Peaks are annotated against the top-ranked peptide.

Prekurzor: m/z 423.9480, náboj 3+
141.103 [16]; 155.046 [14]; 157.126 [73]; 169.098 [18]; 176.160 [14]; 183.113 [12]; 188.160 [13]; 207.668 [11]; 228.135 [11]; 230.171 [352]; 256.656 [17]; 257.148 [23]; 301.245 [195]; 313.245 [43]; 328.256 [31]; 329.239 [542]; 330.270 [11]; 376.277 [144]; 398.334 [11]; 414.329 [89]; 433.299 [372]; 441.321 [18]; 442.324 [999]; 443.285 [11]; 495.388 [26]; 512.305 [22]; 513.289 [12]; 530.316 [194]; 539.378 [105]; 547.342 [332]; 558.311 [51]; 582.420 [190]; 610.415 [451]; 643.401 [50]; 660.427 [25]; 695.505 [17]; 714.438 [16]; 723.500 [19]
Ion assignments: int. PA-CO (141.10) | int. PA (169.10) | int. LN (228.14) | whole tag (230.17) | a1 (301.25) | b1 (329.24) | y1 (376.28) | a2 (414.33) | y2 (433.30) | b2 (442.32) | y3-NH3 (530.32) | b3 (539.38) | y3 (547.34) | a4 (582.42) | b4 (610.42) | y4-NH3 (643.40) | y4 (660.43) | a5 (695.51) | y5-NH3 (714.44) | b5 (723.50)
Candidates, best first:
1. [TMT6plex]-VIPALNGK[TMT6plex]: 99%
Mods: a TMT 6/10/11-plex tag on the N-terminus and a TMT 6/10/11-plex tag on K8; Monoisotopic mass: 1268.8222 Da; Bonds covered: 7 of 7; Observed mass: 1268.822 Da

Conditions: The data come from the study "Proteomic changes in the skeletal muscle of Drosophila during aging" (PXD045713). The specimen is from Drosophila melanogaster. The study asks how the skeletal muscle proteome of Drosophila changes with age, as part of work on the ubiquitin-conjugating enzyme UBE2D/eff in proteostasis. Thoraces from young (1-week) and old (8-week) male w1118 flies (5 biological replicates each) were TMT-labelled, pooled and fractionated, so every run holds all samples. Recorded for this sample: run type: fraction series; strain: w1118; material: thorax (skeletal muscle), male; mixed conditions: age 1 week and 8 weeks; fraction: 13. The proteins had been digested by trypsin. These are HCD spectra acquired on Orbitrap Fusion.